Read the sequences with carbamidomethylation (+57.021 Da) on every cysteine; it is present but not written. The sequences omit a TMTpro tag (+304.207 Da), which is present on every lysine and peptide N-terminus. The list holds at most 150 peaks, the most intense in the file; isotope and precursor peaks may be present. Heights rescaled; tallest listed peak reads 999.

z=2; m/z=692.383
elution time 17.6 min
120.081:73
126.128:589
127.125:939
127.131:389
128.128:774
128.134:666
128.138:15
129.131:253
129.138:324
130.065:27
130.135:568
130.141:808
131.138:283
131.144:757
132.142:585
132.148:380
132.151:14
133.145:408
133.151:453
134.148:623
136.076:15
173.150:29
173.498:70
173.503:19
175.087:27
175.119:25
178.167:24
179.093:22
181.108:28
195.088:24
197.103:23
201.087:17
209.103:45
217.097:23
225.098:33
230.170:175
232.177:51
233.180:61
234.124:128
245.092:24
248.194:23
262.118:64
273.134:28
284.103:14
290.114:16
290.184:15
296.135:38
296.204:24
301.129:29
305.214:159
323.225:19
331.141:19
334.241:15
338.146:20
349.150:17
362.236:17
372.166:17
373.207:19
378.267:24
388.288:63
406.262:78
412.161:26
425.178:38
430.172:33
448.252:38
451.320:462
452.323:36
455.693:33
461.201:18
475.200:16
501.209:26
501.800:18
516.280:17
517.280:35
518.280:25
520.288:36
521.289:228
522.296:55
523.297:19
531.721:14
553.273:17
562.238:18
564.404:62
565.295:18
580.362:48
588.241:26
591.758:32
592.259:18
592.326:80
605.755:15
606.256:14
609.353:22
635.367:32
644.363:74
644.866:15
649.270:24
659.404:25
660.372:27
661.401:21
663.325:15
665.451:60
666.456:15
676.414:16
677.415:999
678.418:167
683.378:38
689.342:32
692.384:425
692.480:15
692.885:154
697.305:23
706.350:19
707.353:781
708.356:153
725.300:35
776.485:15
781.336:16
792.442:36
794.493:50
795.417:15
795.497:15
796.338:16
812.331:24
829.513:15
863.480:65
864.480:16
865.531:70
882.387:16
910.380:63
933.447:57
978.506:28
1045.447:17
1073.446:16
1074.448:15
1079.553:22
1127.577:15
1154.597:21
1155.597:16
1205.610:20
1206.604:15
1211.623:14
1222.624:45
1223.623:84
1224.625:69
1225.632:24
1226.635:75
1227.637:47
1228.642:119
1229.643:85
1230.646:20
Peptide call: TDADPEK
Certainty: almost certain
Molecular formula: C47[13C]14H100N10[15N]4O21; Theoretical neutral mass: 1382.7539 Da; Share of listed intensity explained: 79%; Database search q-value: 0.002; Taxon: Rattus norvegicus; Observed mass: 1382.751 Da
Ion assignments:
reporter 126.128
reporter 127.125
reporter 127.131
reporter 128.128
reporter 128.134
reporter 128.138
reporter 129.131
reporter 129.138
reporter 130.135
reporter 130.141
reporter 131.138
reporter 131.144
reporter 132.142
reporter 132.148
reporter 132.151
reporter 133.145
reporter 133.151
reporter 134.148
tag ion 305.214
a1 378.267
b1 406.262
y1 451.320
y1 iso1 452.323
b2 521.289
b2 iso1 522.296
b2 iso2 523.297
y2 580.362
b3 592.326
y3-H2O 659.404
y3 677.415
y3 iso1 678.418
precursor-H2O++ 683.378
b4-H2O 689.342
precursor++ 692.384
precursor++ iso1 692.885
b4 707.353
b4 iso1 708.356
y4 792.442
y5 863.480
y5 iso1 864.480
b6 933.447
y6 978.506

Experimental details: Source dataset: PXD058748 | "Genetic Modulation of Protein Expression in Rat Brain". The sample originates from Rattus norvegicus. Proteins were subjected to digestion with trypsin. MS2 spectra: HCD, acquired on Orbitrap Fusion.